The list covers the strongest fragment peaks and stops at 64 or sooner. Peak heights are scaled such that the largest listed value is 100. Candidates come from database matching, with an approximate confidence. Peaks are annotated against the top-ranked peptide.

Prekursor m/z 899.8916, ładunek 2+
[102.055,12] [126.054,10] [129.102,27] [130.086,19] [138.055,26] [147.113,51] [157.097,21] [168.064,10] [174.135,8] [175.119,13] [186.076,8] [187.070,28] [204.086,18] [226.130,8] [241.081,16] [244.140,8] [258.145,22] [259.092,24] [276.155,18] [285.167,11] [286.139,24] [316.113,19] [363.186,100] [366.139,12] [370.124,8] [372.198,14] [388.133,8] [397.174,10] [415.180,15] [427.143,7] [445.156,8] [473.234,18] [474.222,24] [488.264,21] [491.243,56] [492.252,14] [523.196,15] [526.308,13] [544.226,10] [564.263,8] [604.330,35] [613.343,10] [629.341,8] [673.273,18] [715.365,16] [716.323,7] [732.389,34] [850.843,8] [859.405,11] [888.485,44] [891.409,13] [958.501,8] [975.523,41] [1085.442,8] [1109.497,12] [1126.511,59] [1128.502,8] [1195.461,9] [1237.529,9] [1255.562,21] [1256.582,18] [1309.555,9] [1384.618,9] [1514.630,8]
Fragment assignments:
147.113,y1 +K
276.155,y2 +E
363.186,y3 +S
491.243,y4 +Q
604.330,y5 +L
732.389,y6 +Q
888.485,y7 +R
975.523,y8 +S
488.264,y8^2+
1126.511,y9 +C[+47.9847]
1255.562,y10 +E
1384.618,y11 +E
157.097,b2 +VG
286.139,b3 +E
415.180,b4 +E
544.226,b5 +E
673.273,b6 +E
1195.461,b10
130.086,y1-NH3
473.234,y4-H2O
474.222,y4-NH3
715.365,y6-NH3
958.501,y8-NH3
1109.497,y9-NH3
1237.529,y10-H2O
397.174,b4-H2O
129.102,a2
258.145,a3
187.070,GE internal
226.130,SR-H2O internal
241.081,EE-H2O internal
244.140,SR internal
259.092,EE internal
285.167,RQ internal
316.113,GEE internal
370.124,EEE-H2O internal
372.198,SRQ internal
388.133,EEE internal
445.156,GEEE internal
523.196,C[+47.9847]SRQ internal
526.308,RQLQ internal
102.055,imm(E)
Candidates:
  VGEEEEC[+47.9847]SRQLQSEK, probability 90%
Modified residues: trioxidation on C7
Theoretical neutral mass: 1797.7687 Da
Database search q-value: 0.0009
Source protein: Myosin-14 (Myh14, Q6URW6)
Precursor neutral mass: 1797.769 Da

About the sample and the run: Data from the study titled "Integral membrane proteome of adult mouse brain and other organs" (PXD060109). Source species: Mus musculus. Experimental condition: genotype: wild type; material: lung; extract: integral membrane fraction (carbonate-extracted); time: adult. Proteolysis was carried out with trypsin.